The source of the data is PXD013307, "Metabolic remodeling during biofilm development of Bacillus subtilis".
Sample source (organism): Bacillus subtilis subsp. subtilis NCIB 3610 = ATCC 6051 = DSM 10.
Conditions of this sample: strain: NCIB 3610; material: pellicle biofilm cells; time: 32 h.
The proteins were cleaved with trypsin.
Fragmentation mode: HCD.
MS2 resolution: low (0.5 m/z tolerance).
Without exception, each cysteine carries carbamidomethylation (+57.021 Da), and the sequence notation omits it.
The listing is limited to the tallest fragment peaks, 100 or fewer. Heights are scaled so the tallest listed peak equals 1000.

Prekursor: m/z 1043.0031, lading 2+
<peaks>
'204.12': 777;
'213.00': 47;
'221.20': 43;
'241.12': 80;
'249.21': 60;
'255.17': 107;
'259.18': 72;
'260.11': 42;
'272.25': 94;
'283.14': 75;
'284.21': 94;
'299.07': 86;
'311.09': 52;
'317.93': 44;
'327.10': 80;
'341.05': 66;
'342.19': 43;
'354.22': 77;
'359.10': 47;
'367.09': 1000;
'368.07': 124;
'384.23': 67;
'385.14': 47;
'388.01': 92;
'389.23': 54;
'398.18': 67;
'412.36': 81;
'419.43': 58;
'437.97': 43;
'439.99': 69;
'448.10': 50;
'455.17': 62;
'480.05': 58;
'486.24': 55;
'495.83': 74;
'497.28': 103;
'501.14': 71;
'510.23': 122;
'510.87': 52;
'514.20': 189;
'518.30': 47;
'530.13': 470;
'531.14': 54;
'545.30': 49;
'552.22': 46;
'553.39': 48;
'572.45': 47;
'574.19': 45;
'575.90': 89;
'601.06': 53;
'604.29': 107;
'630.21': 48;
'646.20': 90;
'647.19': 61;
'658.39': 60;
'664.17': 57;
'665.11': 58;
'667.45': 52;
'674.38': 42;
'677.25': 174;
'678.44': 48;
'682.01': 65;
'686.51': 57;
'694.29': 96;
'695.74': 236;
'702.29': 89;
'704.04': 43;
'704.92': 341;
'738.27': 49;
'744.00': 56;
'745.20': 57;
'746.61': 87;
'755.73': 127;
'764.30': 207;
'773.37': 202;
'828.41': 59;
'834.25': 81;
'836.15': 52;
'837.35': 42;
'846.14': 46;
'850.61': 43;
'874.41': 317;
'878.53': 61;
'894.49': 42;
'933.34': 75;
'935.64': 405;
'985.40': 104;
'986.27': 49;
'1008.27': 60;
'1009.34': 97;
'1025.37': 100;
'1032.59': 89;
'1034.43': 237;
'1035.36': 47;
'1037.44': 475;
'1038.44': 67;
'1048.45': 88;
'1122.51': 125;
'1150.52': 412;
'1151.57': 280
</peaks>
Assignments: 204.12 y2; 367.09 y3; 530.13 y4; 677.25 y5; 764.30 y6; 1048.45 y9; 985.40 y17++; 514.20 b4; 702.29 b6; 773.37 b7; 874.41 b8; 1037.44 b9; 1150.52 b10; 575.90 b10++; 604.29 b11++; 704.92 b13++; 255.17 b2-NH3; 497.28 b4-NH3; 486.24 a4; 674.38 a6; 1122.51 a10; 531.14 y4 isotope; 678.44 y5 isotope; 1038.44 b9 isotope; 1151.57 b10 isotope
Top candidate: DRLESTATYLGNSFYYGK [0.99]
Mods: none
Molecular formula: C94H137N23O31
Error: +3.1 ppm
Intensity explained: 52%
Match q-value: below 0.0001
Species: Bacillus subtilis
Observed mass: 2083.992 Da